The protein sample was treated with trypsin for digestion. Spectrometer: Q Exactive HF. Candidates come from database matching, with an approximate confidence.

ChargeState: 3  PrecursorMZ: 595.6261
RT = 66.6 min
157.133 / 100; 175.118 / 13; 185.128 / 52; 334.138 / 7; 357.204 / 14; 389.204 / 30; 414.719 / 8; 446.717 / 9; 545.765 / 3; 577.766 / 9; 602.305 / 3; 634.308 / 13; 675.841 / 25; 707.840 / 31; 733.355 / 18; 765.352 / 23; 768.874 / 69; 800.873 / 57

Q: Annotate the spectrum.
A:
m/z 175.118: y1
m/z 389.204: y6++
m/z 446.717: y7++
m/z 577.766: y9++
m/z 634.308: y10++
m/z 707.840: y11++
m/z 765.352: y12++
m/z 800.873: y13++
m/z 185.128: b2
m/z 357.204: y6-CH4SO++
m/z 414.719: y7-CH4SO++
m/z 545.765: y9-CH4SO++
m/z 602.305: y10-CH4SO++
m/z 675.841: y11-CH4SO++
m/z 733.355: y12-CH4SO++
m/z 768.874: y13-CH4SO++
m/z 157.133: a2
m/z 334.138: ADF internal

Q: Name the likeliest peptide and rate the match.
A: ALADFLFDDERAM[+15.9949]VR
Probability: 0.99

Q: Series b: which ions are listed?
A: b2.